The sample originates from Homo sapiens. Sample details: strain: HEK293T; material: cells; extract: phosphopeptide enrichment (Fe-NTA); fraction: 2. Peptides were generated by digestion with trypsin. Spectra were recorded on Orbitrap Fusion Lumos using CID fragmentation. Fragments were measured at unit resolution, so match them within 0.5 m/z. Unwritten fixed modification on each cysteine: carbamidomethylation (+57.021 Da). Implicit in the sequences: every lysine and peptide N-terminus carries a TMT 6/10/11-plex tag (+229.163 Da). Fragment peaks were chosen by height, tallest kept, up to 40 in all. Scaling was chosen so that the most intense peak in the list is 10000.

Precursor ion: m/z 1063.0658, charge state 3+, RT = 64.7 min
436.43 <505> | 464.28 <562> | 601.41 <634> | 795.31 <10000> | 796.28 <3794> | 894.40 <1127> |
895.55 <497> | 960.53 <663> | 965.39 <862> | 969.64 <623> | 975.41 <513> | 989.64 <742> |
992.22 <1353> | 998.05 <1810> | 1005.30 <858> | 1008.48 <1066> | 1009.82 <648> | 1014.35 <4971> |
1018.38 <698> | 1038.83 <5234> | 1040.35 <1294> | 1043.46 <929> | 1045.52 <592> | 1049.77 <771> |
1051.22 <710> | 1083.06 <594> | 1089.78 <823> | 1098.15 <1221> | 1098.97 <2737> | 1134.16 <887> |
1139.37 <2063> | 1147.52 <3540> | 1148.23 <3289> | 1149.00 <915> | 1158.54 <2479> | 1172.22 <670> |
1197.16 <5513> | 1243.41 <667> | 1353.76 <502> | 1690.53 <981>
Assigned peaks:
m/z 464.28: y4
m/z 795.31: y7
m/z 894.40: y8
m/z 1008.48: y17^2
m/z 1043.46: b8
m/z 1172.22: b9
m/z 1243.41: b10
m/z 1018.38: b16^2
m/z 1083.06: b17^2
m/z 1147.52: b18^2
m/z 1197.16: b19^2
m/z 1005.30: y9-H2O
m/z 969.64: b16-H3PO4^2
m/z 1098.15: b18-H3PO4^2
m/z 1148.23: b19-H3PO4^2
m/z 796.28: y7 M+1
m/z 895.55: y8 M+1
Matches:
1. EQGSS(+79.97)SSAEAS(+79.97)GT(+79.97)EEEEEVPSFTMGR | unlikely, 10%
2. EQGS(+79.97)SSSAEAS(+79.97)GT(+79.97)EEEEEVPSFTMGR | unlikely, 5%
3. EQGSSS(+79.97)SAEAS(+79.97)GT(+79.97)EEEEEVPSFTMGR | unlikely, 5%
4. EQGSSSS(+79.97)AEAS(+79.97)GT(+79.97)EEEEEVPSFTMGR | unlikely, 5%
Precursor neutral mass: 3186.176 Da